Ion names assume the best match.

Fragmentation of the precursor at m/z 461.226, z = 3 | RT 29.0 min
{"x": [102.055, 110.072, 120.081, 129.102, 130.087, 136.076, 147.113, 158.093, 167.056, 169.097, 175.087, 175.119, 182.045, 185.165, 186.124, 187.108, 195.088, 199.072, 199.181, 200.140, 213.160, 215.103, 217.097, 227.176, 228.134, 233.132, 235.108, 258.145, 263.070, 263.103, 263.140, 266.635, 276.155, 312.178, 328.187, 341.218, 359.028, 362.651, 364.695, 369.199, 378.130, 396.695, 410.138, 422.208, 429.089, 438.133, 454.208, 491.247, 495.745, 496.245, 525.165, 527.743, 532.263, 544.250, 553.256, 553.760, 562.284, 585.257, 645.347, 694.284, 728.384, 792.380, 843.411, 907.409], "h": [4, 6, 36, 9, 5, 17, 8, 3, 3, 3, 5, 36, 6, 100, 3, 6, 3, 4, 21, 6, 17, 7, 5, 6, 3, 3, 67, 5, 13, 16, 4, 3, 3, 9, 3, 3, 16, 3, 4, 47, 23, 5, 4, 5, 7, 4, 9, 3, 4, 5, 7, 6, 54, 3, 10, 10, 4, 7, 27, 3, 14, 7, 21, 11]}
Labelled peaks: y1 +R 175.119, y2 +H 312.178, y3 +G 369.199, y4 +Y 532.263, y4(2+) 266.635, y5 +L 645.347, y6 +M[Oxidation] 792.380, y6(2+) 396.695, y7 +D 907.409, y7(2+) 454.208, y8(2+) +F 527.743, y9(2+) +D 585.257, b2 +LV 213.160, b3 +D 328.187, y1-NH3 158.093, y6-CH4SO 728.384, y6-CH4SO(2+) 364.695, y7-CH4SO 843.411, y7-CH4SO(2+) 422.208, y8-CH4SO(2+) 495.745, y9-CH4SO(2+) 553.256, a2 185.165, int(VD-CO) 187.108, int(GH) 195.088, int(VD) 215.103, int(DF-CO) 235.108, int(DM[Oxidation]) 263.070, int(DF) 263.103, int(DFD) 378.130, int(FDM[Oxidation]) 410.138, int(DFDM[Oxidation]) 525.165, Imm-H 110.072, Imm-F 120.081, Imm-Y 136.076, y8-CH4SO(2+) iso1 496.245, y9-CH4SO(2+) iso1 553.760
Plausible peptides:
1. LVDFDM[Oxidation]LYGHR (0.99)
Calculated monoisotopic mass: 1380.6496 Da | Backbone bonds with an ion: 9 of 10 | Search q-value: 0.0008 | Precursor neutral mass: 1380.656 Da | Termini: one end was not made by the enzyme

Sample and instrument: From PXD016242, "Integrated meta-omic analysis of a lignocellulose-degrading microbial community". Sample details: organism: SEM1b microbial consortium (Ruminiclostridium thermocellum, Coprothermobacter proteolyticus, Methanothermobacter thermautotrophicus and others); material: cells from culture; medium: spruce cellulose medium; time: 38 h. The enzyme used for digestion was trypsin. Instrument: Q Exactive; fragmentation: HCD.